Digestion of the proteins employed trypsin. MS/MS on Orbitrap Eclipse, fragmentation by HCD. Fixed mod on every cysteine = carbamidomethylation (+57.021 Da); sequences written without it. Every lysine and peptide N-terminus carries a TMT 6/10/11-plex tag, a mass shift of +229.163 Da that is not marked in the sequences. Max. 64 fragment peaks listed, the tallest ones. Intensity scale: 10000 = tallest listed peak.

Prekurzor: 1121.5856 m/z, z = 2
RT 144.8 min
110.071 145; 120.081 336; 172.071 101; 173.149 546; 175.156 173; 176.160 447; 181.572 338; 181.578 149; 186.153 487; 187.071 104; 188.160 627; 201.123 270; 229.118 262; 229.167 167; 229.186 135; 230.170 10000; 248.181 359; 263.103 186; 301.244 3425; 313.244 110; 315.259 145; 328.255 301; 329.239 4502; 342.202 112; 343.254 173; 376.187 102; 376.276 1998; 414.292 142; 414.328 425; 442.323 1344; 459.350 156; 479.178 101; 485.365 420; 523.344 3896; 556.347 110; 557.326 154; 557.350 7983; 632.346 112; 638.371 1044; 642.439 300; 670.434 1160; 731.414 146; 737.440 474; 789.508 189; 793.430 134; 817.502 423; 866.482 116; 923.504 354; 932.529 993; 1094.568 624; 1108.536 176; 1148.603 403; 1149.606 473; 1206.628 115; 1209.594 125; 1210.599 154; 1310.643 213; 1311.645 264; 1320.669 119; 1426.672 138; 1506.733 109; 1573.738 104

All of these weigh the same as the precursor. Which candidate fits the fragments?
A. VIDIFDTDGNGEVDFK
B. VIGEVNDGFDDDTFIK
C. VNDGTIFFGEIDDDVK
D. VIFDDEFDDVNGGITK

A, namely VIDIFDTDGNGEVDFK. Series b and y, matched ions: 16 for A, 3 for B, 2 for C and 4 for D.

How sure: high, 99%
Fragment annotation:
- 230.170: cleaved tag
- 557.350: b3
- 329.239: b1
- 523.344: y2
- 301.244: a1
- 376.276: y1
- 442.323: b2
- 670.434: b4
- 638.371: y3
- 932.529: b6
- 1094.568: y8
- 737.440: y4
- 1149.606: b8 13C
- 414.328: a2
- 817.502: b5
- 1148.603: b8
- 923.504: y6
- 120.081: F immonium
- 642.439: a4
- 201.123: internal-ID-CO
- 1311.645: y10 13C
- 229.118: internal-ID
- 1310.643: y10
- 789.508: a5
- 263.103: internal-FD
- 1210.599: y9 13C
- 1209.594: y9
- 866.482: y5
- 342.202: internal-IDI
- 187.071: internal-GE
- 376.187: internal-DIF
- 479.178: internal-FDTD
- 172.071: internal-GN